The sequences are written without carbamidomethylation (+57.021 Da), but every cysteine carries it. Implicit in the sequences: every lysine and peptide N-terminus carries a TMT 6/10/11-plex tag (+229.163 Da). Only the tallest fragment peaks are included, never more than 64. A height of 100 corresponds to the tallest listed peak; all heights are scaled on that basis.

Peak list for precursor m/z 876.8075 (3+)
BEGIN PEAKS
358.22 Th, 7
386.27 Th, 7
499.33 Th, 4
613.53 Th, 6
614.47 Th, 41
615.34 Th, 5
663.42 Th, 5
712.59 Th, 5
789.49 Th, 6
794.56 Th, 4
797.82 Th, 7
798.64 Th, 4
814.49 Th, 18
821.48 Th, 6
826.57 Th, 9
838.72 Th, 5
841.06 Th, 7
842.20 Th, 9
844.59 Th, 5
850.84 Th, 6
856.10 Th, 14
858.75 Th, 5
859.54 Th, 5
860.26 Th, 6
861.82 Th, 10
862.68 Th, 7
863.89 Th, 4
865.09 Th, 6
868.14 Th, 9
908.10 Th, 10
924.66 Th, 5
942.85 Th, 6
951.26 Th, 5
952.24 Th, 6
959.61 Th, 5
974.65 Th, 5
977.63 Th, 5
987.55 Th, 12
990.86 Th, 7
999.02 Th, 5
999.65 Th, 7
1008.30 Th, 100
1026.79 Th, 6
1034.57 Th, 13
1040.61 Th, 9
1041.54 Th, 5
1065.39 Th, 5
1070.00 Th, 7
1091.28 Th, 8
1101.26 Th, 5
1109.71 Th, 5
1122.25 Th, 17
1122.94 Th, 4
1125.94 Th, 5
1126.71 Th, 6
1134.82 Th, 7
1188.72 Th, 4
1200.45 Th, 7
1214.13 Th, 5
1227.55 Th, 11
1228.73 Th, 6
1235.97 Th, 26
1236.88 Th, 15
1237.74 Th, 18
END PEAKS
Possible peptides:
- GVLDLSYGPGPSLRPQNVTSWR: 0.99
Monoisotopic mass: 2627.4023 Da; Precursor mass error: -0.6 ppm; Cleavages seen: 12 of 21; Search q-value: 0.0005; Protein match: Protein PRRC2B (PRRC2B, Q5JSZ5); Neutral mass: 2627.401 Da; Order taken from the database: G1-V2, L5-S6, P9-G10, P11-R14, P15-V18
Annotation:
BEGIN PEAKS
358.22 Th, 7 = a2
386.27 Th, 7 = b2
499.33 Th, 4 = b3
613.53 Th, 6 = unknown
614.47 Th, 41 = b4
615.34 Th, 5 = b4 isotope
663.42 Th, 5 = unknown
712.59 Th, 5 = unknown
789.49 Th, 6 = unknown
794.56 Th, 4 = unknown
797.82 Th, 7 = unknown
798.64 Th, 4 = unknown
814.49 Th, 18 = b6
821.48 Th, 6 = b14++
826.57 Th, 9 = y15++
838.72 Th, 5 = unknown
841.06 Th, 7 = unknown
842.20 Th, 9 = unknown
844.59 Th, 5 = unknown
850.84 Th, 6 = unknown
856.10 Th, 14 = unknown
858.75 Th, 5 = unknown
859.54 Th, 5 = unknown
860.26 Th, 6 = unknown
861.82 Th, 10 = unknown
862.68 Th, 7 = unknown
863.89 Th, 4 = unknown
865.09 Th, 6 = unknown
868.14 Th, 9 = unknown
908.10 Th, 10 = y16++
924.66 Th, 5 = unknown
942.85 Th, 6 = unknown
951.26 Th, 5 = unknown
952.24 Th, 6 = unknown
959.61 Th, 5 = b7-H2O
974.65 Th, 5 = unknown
977.63 Th, 5 = b7
987.55 Th, 12 = y8
990.86 Th, 7 = unknown
999.02 Th, 5 = unknown
999.65 Th, 7 = unknown
1008.30 Th, 100 = y18++
1026.79 Th, 6 = unknown
1034.57 Th, 13 = b8
1040.61 Th, 9 = b18++
1041.54 Th, 5 = unknown
1065.39 Th, 5 = unknown
1070.00 Th, 7 = unknown
1091.28 Th, 8 = b19++
1101.26 Th, 5 = unknown
1109.71 Th, 5 = unknown
1122.25 Th, 17 = y20++
1122.94 Th, 4 = unknown
1125.94 Th, 5 = unknown
1126.71 Th, 6 = unknown
1134.82 Th, 7 = b20++
1188.72 Th, 4 = b10
1200.45 Th, 7 = unknown
1214.13 Th, 5 = unknown
1227.55 Th, 11 = b21++
1228.73 Th, 6 = unknown
1235.97 Th, 26 = unknown
1236.88 Th, 15 = unknown
1237.74 Th, 18 = unknown
END PEAKS

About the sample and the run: The sample material stems from Homo sapiens. Protease used: trypsin. Instrument: Orbitrap Fusion; fragmentation: CID. Fragments were measured at unit resolution, so match them within 0.5 m/z.